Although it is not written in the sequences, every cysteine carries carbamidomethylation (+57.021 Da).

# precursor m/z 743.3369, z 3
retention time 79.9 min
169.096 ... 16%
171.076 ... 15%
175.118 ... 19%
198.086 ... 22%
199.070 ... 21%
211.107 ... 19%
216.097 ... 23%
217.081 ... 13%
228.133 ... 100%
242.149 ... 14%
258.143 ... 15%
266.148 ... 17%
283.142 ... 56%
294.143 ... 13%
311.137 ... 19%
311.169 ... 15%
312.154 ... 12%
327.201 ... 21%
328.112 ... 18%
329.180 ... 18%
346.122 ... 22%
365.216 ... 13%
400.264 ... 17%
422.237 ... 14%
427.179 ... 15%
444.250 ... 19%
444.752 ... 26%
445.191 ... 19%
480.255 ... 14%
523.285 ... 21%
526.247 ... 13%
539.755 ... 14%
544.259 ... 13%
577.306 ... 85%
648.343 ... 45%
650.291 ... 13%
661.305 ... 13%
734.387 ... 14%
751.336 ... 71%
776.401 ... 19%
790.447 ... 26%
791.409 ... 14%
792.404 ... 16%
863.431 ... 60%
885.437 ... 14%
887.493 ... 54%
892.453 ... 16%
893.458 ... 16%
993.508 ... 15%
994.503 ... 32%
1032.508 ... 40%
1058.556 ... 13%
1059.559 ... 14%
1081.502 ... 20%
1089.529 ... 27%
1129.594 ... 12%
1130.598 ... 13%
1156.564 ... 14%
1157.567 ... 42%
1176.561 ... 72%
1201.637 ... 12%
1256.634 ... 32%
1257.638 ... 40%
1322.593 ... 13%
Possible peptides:
- ESEVVLCGGSESMSQAPYAAR | secure
Mods: only the fixed ones
Elemental formula: C91H146N26O35S2
Error: +0.2 ppm
Bond coverage: 11 of 20
Source protein: Acetyl-CoA acyltransferase 2 (ACAA2, A0A671TJ96)
Residues the ladder does not order: E1-S2, L6-E11, S12-M13, Y18-A20
Annotated peaks: 175.118 (y1), 480.255 (y4), 577.306 (y5), 648.343 (y6), 776.401 (y7), 863.431 (y8), 1081.502 (y10), 217.081 (b2), 346.122 (b3), 445.191 (b4), 544.259 (b5), 199.070 (b2-H2O), 328.112 (b3-H2O), 427.179 (b4-H2O), 526.247 (b5-H2O)

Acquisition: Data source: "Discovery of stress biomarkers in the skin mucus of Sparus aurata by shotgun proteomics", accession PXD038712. This sample is of Sparus aurata origin. Conditions of this sample: material: skin mucus; treatment: hypoxia. Enzymatic digestion was performed using trypsin. The measurements were made on Q Exactive.